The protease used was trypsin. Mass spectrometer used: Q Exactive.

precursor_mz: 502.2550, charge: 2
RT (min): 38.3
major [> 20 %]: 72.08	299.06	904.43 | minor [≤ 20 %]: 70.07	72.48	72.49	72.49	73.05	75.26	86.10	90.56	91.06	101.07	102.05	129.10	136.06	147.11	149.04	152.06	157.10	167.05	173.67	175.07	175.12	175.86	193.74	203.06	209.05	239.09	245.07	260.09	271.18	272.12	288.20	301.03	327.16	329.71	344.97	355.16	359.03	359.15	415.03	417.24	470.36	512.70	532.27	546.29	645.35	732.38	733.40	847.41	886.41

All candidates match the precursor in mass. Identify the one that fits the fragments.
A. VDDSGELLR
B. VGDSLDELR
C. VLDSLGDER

Candidate B.

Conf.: confident
Peak identities: 72.08 imm V, 904.43 y8, 732.38 y6, 157.10 b2, 532.27 y4, 288.20 y2, 86.10 imm L/I, 129.10 a2, 847.41 y7, 417.24 y3, 175.12 y1, 645.35 y5, 272.12 b3, 886.41 y8-H2O, 203.06 internal-DS, 102.05 imm E, 260.09 internal-GDS, 359.15 b4, 271.18 y2-NH3, 245.07 internal-DE, 175.07 internal-DS-CO